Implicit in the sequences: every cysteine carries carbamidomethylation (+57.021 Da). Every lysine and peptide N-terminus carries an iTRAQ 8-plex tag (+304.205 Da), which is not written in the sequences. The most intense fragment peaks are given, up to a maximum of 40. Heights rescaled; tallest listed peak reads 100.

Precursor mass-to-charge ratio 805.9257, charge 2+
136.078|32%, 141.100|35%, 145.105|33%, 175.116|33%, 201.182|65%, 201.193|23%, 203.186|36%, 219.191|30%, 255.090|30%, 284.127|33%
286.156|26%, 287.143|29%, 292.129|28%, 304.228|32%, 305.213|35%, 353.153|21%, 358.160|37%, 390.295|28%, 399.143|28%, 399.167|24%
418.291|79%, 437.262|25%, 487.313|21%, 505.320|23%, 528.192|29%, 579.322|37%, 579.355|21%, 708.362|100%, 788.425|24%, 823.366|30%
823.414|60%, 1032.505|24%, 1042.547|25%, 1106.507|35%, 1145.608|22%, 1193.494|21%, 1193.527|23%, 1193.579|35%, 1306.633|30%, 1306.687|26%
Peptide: LSPADDELYQR [near certain]
Modifications: only the fixed ones | Elemental formula: C63[13C]7H111N18[15N]O24 | Error: +7.1 ppm | Cleavages seen: 7 of 10 | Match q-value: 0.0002 | Protein match: NADH dehydrogenase [ubiquinone] 1 alpha subcomplex assembly factor 3 (Ndufaf3, O08776) | Location: 35-45 | Protein's organism: Rattus norvegicus | Order not shown by the fragments: P3-D5, Y9-Q10
Labelled peaks:
136.078|32% = Y immonium, 141.100|35% = ?, 145.105|33% = ?, 175.116|33% = y1, 201.182|65% = ?, 201.193|23% = ?, 203.186|36% = ?, 219.191|30% = ?, 255.090|30% = ?, 284.127|33% = ?
286.156|26% = y2-NH3, 287.143|29% = ?, 292.129|28% = ?, 304.228|32% = ?, 305.213|35% = ?, 353.153|21% = ?, 358.160|37% = int. DEL, 390.295|28% = a1, 399.143|28% = ?, 399.167|24% = ?
418.291|79% = b1, 437.262|25% = ?, 487.313|21% = b2-H2O, 505.320|23% = b2, 528.192|29% = int. PADDE, 579.322|37% = y4, 579.355|21% = ?, 708.362|100% = y5, 788.425|24% = b5, 823.366|30% = ?
823.414|60% = ?, 1032.505|24% = b7, 1042.547|25% = ?, 1106.507|35% = y9, 1145.608|22% = b8, 1193.494|21% = ?, 1193.527|23% = y10, 1193.579|35% = ?, 1306.633|30% = ?, 1306.687|26% = ?

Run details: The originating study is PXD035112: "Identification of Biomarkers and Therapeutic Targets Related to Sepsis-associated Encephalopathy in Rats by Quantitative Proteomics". The sample was obtained from Rattus norvegicus. The study looks for brain proteins altered in sepsis-associated encephalopathy in a rat model. Rats got cecal ligation and puncture (CLP) or sham surgery, whole brains were taken 24 h later, and pooled brain lysates from both groups were compared by isobaric-labelled quantitative proteomics. Recorded for this sample: strain: Sprague-Dawley; material: whole brain tissue; time: 24 h after surgery; mixed groups: cecal ligation and puncture sepsis and sham surgery. For digestion, trypsin was used. Acquisition was done on TripleTOF 5600.